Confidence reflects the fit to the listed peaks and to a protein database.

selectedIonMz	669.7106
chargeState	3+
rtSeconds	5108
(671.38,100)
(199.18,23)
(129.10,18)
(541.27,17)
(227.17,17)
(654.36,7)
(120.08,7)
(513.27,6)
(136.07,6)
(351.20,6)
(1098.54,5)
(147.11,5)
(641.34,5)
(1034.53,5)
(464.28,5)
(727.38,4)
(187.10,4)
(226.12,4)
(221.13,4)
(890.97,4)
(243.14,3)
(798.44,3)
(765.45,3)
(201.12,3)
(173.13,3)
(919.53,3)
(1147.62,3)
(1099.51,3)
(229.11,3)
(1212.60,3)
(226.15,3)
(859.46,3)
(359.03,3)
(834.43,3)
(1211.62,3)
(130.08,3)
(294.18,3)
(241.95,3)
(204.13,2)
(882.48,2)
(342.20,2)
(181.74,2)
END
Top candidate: ILIDVNKIDM[Oxidation]ATTVLGFK - very strong, 99%
Modifications: oxidation on M10; Precursor error: -1.1 ppm; Explained intensity: 41%; Backbone bonds with an ion: 10 of 17; Observed mass: 2006.110 Da
Interpreted peaks:
120.08	imm. F
129.10	y(1)-H2O
130.08	y(1)-NH3
147.11	y(1)
199.18	a(2)
227.17	b(2)
294.18	y(2)
342.20	LID internal
351.20	y(3)
464.28	y(4)
541.27	y(10)-NH3++
727.38	y(13)++
765.45	y(7)
834.43	y(15)++
882.48	y(16)-NH3++
890.97	y(16)++
1098.54	y(10)
1211.62	y(11)

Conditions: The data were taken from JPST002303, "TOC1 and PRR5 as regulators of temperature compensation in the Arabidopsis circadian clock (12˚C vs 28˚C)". In terms of species, the sample is from Arabidopsis thaliana. Enzymatic digestion was performed using trypsin. Tandem mass spectra were obtained on Orbitrap Exploris 480 by means of HCD fragmentation.